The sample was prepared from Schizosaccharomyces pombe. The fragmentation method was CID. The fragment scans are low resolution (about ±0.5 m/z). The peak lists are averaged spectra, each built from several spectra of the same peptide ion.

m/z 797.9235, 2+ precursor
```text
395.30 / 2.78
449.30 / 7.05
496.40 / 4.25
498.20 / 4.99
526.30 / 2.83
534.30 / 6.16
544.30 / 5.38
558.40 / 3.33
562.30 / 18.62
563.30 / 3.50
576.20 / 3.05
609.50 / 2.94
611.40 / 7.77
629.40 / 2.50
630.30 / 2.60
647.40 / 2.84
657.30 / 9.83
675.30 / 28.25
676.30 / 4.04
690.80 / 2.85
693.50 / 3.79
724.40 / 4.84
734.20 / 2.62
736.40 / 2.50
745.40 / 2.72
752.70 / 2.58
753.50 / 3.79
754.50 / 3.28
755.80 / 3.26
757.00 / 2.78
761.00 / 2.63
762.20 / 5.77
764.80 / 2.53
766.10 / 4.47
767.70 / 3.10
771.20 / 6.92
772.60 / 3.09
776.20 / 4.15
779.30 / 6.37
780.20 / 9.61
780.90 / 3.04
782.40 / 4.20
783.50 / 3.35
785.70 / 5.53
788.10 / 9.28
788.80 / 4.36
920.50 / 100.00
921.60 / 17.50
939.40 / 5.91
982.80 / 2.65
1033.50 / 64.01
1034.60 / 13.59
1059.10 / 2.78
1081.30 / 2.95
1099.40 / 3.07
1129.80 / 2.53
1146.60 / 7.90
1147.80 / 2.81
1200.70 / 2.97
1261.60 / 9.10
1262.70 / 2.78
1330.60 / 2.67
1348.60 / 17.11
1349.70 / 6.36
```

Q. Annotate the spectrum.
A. 395.30 y(3)+, 496.40 y(4)+, 609.50 y(5)+, 724.40 y(6)+, 920.50 y(8)+, 1033.50 y(9)+, 1146.60 y(10)+, 1261.60 y(11)+, 1348.60 y(12)+, 449.30 b(4)+, 562.30 b(5)+, 675.30 b(6)+, 1099.40 b(10)+, 1200.70 b(11)+, 544.30 b(5)-H2O+, 657.30 b(6)-H2O+, 534.30 a(5)+, 647.40 a(6)+, 563.30 b(5)+ isotope, 676.30 b(6)+ isotope, 921.60 y(8)+ isotope, 1034.60 y(9)+ isotope, 1262.70 y(11)+ isotope, 1349.70 y(12)+ isotope

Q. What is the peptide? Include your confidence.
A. M[Oxidation]VSDILPVDLTFTK 99%